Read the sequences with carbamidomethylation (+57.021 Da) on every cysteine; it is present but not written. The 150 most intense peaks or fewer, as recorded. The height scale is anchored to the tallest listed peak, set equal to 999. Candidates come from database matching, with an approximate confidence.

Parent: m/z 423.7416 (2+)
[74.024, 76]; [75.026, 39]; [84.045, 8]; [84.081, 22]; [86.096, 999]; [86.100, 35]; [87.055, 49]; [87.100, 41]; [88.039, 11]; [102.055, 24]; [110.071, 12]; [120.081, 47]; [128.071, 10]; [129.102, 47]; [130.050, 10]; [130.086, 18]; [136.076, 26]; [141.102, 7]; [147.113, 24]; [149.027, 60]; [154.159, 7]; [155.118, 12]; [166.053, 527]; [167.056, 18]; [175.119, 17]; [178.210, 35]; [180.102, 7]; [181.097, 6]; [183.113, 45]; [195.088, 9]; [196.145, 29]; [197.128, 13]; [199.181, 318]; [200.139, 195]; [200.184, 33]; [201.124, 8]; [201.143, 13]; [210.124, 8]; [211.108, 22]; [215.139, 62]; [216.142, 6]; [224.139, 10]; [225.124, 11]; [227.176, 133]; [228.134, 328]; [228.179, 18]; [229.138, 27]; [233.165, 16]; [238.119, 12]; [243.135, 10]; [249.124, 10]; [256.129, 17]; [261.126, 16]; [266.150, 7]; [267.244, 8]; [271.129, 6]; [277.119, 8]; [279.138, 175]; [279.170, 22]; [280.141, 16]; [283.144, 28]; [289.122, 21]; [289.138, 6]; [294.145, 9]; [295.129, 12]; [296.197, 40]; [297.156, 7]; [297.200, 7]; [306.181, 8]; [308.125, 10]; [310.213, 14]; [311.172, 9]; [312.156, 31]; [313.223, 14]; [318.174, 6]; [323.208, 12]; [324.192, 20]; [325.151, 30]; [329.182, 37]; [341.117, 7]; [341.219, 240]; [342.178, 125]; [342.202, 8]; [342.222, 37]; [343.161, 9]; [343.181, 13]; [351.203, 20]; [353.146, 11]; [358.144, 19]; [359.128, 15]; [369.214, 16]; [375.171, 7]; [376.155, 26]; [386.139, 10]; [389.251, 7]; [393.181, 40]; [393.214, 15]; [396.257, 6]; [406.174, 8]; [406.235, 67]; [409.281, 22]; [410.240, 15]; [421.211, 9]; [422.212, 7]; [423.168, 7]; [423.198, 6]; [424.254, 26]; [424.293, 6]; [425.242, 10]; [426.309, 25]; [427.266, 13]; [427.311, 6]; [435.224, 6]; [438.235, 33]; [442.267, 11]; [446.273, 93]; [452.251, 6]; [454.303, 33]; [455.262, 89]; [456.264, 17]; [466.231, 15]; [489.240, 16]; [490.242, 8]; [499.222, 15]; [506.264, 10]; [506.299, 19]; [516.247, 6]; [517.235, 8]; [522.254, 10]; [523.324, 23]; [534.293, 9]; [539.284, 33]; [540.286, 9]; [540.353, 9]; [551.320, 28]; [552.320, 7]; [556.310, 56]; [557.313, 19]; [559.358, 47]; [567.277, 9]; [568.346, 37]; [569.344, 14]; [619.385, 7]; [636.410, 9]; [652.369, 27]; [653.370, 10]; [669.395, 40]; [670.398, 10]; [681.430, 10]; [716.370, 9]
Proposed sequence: ILNINLM(ox)
ID confidence: high, 99%
Mods: oxidation on M7; Calculated monoisotopic mass: 845.4681 Da; Matched intensity: 69%; Observed mass: 845.469 Da
Fragment annotation: immonium L/I 86.096, immonium N 87.055, immonium L/I M+1 87.100, y1-CH4SO 102.055, y1 166.053, y1 M+1 167.056, a2 199.181, int. LN-CO 200.139, a2 M+1 200.184, int. LN-CO M+1 201.143, y2-CH4SO 215.139, y2-CH4SO M+1 216.142, b2 227.176, int. LN 228.134, b2 M+1 228.179, int. LN M+1 229.138, y2-H2O 261.126, y2 279.138, y2 M+1 280.141, a3 313.223, b3-H2O 323.208, b3-NH3 324.192, y3-CH4SO 329.182, b3 341.219, int. NIN 342.178, b3 M+1 342.222, y3-H2O 375.171, y3-NH3 376.155, y3 393.181, a4 426.309, a4 M+1 427.311, y4-CH4SO 442.267, b4 454.303, int. LNIN 455.262, int. LNIN M+1 456.264, y4-NH3 489.240, y4-NH3 M+1 490.242, y4 506.264, a5 540.353, b5-NH3 551.320, b5-NH3 M+1 552.320, y5-CH4SO 556.310, y5-CH4SO M+1 557.313, b5 568.346, b5 M+1 569.344, y6-CH4SO 669.395, y6-CH4SO M+1 670.398, b6 681.430, y6-NH3 716.370

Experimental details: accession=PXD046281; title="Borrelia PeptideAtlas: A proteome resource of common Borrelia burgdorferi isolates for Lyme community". The biological material was derived from Borreliella burgdorferi. Proteome resource for common Borrelia burgdorferi isolates, built from total proteome, secretome and membrane proteome datasets of laboratory and infective isolates grown under different conditions. These runs cover B31 in stationary phase, surface-biotinylated membrane proteome of B31-5A4, and a high pH fractionated total proteome of B31-5A4. Experimental condition: run type: fraction series; strain: B31-5A4; extract: total proteome, high pH reversed-phase fractionation; fraction: fraction 9.